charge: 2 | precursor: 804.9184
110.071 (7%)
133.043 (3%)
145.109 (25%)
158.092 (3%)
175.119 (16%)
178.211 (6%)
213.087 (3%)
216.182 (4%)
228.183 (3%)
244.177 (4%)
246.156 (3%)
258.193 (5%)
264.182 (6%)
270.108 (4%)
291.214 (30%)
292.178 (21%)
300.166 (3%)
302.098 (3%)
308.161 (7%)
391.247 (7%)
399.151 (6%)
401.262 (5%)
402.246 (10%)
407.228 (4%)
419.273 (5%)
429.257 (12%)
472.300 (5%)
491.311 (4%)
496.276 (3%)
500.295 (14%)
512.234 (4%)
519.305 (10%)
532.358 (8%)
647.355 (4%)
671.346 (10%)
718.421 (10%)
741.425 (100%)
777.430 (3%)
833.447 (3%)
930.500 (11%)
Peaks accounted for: 133.04 C(cam) immonium; 145.11 intact tag; 264.18 a1; 270.11 internal-PDG; 291.21 y1; 292.18 b1; 302.10 internal-DGE; 391.25 b2; 399.15 internal-PDGE; 401.26 y2-H2O; 402.25 y2-NH3; 419.27 y2; 491.31 a3; 512.23 internal-PDGEL; 519.31 b3; 532.36 y3; 718.42 y5; 833.45 y6; 930.50 y7
Leading candidate: [iTRAQ4plex]-FVQC[Carbamidomethyl]PDGELQK[iTRAQ4plex]
Assignment confidence: 0.99
Modifications: an iTRAQ 4-plex tag on the N-terminus, carbamidomethylation on C4 and an iTRAQ 4-plex tag on K11; Calculated monoisotopic mass: 1607.8221 Da; Protein's organism: Mus musculus

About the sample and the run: The sample was taken from Mus musculus. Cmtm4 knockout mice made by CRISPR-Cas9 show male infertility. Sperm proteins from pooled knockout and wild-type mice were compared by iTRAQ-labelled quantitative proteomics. Experimental condition: material: sperm; itraq mix: Cmtm4 knockout and wild type. The proteins underwent trypsin digestion. Measurements were performed with Q Exactive as the instrument.